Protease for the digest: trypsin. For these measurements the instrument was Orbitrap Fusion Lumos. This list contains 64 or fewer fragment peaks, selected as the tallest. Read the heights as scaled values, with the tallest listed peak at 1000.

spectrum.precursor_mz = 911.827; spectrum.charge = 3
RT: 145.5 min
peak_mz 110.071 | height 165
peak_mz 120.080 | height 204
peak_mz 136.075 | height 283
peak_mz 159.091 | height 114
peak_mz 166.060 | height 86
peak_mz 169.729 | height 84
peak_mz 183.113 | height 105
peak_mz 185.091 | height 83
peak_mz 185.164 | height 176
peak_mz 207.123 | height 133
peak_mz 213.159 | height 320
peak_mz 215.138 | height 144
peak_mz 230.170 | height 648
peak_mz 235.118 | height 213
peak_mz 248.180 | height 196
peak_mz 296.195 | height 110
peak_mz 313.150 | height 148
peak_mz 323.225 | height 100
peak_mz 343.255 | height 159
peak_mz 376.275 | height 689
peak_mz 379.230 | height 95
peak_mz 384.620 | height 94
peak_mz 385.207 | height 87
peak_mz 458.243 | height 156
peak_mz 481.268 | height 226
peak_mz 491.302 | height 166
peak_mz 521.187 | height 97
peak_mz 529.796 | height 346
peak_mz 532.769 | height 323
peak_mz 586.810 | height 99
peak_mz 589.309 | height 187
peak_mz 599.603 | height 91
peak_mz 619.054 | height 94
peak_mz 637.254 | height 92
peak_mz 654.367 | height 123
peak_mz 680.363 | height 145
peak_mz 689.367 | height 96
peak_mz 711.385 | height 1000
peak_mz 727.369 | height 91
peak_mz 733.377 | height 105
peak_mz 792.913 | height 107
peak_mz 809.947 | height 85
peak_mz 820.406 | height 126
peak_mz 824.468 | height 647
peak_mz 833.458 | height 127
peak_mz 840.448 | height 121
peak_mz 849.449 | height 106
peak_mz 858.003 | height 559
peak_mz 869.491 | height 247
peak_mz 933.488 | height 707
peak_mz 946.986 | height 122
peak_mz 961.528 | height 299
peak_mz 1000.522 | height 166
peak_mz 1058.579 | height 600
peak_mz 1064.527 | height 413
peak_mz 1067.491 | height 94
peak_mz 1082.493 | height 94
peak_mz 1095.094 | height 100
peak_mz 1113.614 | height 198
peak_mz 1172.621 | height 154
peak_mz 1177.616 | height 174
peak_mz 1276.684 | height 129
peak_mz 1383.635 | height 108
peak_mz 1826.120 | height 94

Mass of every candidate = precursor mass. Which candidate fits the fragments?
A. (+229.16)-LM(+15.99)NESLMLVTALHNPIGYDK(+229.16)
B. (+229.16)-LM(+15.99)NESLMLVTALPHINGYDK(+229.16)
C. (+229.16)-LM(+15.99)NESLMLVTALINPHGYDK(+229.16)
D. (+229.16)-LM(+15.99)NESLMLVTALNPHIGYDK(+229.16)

It's D: (+229.16)-LM(+15.99)NESLMLVTALNPHIGYDK(+229.16). A count of matched b and y ions gives 14 for A, 13 for B, 13 for C and 18 for D.

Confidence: 99%
Labelled peaks:
  110.071 H immonium
  136.075 Y immonium
  185.164 internal LV-28
  207.123 internal PH-28
  213.159 internal LV
  230.170 intact tag
  235.118 internal PH
  343.255 b_1
  376.275 y_1
  481.268 y_6^2
  491.302 y_2
  529.796 y_7^2
  586.810 y_8^2
  654.367 y_3
  711.385 y_4
  733.377 b_4
  820.406 b_5
  824.468 y_5
  869.491 b_6-64
  933.488 b_6
  946.986 b_15-17^2
  961.528 y_6
  1058.579 y_7
  1064.527 b_7
  1113.614 b_8-64
  1172.621 y_8
  1177.616 b_8
  1276.684 b_9